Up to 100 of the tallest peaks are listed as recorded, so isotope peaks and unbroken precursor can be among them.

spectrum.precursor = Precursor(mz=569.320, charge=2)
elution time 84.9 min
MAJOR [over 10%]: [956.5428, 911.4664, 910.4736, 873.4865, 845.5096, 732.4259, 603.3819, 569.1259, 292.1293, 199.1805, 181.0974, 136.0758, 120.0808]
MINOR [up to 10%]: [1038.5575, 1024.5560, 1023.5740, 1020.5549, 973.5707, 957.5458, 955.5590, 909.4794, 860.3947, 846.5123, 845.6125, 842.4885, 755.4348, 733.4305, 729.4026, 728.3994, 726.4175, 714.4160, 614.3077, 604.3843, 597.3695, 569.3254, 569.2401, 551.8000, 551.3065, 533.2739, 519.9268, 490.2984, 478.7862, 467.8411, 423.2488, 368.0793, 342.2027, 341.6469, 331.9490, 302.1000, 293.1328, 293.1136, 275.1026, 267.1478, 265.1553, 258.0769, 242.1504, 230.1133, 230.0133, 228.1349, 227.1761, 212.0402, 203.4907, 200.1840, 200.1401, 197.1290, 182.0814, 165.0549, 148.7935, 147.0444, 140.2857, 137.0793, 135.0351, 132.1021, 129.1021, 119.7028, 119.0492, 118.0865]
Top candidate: ILNKQEFFV (confidence 99%)
Calculated monoisotopic mass: 1136.6230 Da
Bonds covered: 6 of 8
Source protein: Epidermal growth factor receptor substrate 15 (EPS15, P42566)
Protein positions: 67-75
Organism: Homo sapiens
Residues whose order the peaks leave open: N3-Q5
Identified fragments: 118.0865 is y1, 265.1553 is y2, 911.4664 is y7, 1024.5560 is y8, 227.1761 is b2, 597.3695 is b5, 726.4175 is b6, 873.4865 is b7, 1020.5549 is b8, 199.1805 is a2, 120.0808 is Imm-F, 200.1840 is a2 13C

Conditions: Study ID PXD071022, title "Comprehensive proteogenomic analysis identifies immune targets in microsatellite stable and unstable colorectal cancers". The sample analysed here came from Homo sapiens. Experimental condition: material: primary tumor tissue (rectum); clinical group: rectum adenocarcinoma; extract: HLA class I peptides (W6/32 immunoprecipitation). Digestion enzyme: none used. Tandem mass spectra were obtained on Orbitrap Ascend.